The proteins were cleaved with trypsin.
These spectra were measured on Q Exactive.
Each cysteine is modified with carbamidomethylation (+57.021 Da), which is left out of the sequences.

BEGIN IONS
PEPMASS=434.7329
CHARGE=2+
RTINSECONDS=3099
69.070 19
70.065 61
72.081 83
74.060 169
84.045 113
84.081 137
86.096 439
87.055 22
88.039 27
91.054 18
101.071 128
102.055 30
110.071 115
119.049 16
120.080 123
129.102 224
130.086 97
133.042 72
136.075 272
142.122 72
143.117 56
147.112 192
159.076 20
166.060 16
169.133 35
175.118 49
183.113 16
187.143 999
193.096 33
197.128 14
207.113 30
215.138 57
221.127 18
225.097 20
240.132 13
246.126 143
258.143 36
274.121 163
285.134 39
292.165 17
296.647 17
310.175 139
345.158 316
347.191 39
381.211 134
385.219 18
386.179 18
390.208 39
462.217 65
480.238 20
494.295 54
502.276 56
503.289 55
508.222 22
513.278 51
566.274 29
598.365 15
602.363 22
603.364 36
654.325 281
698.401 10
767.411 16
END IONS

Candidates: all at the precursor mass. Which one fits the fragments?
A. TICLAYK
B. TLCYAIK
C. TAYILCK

A, sequence TICLAYK. Counting the matched b and y ions gives 7 for A, 5 for B and 2 for C.

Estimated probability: 99%
Peak assignments: a2 at 187.14, imm. L/I at 86.10, int CLA at 345.16, y5 at 654.33, imm. Y at 136.08, y1-H2O at 129.10, y1 at 147.11, a1 at 74.06, int IC at 274.12, int IC-CO at 246.13, y2 at 310.18, imm. K-NH3 at 84.08, y3 at 381.21, y1-NH3 at 130.09, imm. C(cam) at 133.04, b2 at 215.14, y4 at 494.30, int CLAY at 508.22, y2-H2O at 292.17, y6 at 767.41, b2-H2O at 197.13